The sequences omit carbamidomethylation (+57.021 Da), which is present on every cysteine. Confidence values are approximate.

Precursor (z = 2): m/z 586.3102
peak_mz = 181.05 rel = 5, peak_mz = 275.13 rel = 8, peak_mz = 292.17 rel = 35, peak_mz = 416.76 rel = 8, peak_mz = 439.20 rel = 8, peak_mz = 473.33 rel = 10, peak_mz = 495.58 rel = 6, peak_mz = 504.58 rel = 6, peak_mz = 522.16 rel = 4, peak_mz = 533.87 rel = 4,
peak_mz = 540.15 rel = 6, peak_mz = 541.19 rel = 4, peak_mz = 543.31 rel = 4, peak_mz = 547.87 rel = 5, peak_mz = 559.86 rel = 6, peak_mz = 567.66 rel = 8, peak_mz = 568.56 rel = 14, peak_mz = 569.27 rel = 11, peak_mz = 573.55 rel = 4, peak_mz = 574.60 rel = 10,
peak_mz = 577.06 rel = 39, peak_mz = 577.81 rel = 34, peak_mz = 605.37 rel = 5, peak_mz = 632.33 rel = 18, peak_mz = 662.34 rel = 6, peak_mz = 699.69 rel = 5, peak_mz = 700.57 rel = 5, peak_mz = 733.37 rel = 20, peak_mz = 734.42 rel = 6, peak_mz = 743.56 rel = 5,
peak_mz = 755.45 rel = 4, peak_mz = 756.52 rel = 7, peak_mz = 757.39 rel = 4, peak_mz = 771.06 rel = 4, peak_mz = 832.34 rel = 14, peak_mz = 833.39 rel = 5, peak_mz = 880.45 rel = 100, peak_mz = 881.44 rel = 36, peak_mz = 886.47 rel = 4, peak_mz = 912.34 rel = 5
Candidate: YQFTPQFLK (99%)
Modified residues: none | Molecular formula: C58H82N12O14 | Calculated monoisotopic mass: 1170.6073 Da | Share of listed intensity explained: 58% | Bond coverage: 4 of 8 | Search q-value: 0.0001 | Observed mass: 1170.606 Da | Stretches of unproven order: Y1-Q2, P5-F7, L8-K9
Ions assigned: 880.45 y7 | 577.06 p-H2O++ | 881.44 y7 13C | 292.17 b2 | 733.37 y6 | 632.33 y5 | 275.13 b2-NH3 | 439.20 b3 | 540.15 b4 | 734.42 y6 13C | 912.34 b7 | 522.16 b4-H2O

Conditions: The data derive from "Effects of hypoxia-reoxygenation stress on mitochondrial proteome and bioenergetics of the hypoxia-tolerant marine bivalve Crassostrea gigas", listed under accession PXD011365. The origin of the sample is Magallana gigas. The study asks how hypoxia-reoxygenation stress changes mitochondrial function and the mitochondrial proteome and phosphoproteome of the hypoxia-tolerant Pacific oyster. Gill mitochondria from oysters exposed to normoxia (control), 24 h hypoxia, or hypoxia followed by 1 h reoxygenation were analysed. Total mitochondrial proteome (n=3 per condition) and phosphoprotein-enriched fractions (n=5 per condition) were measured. Experimental condition: material: gill mitochondria; extract: phosphoprotein-enriched mitochondrial proteins. Enzyme used for proteolysis: trypsin. Expect fragment mass errors of up to 0.5 m/z.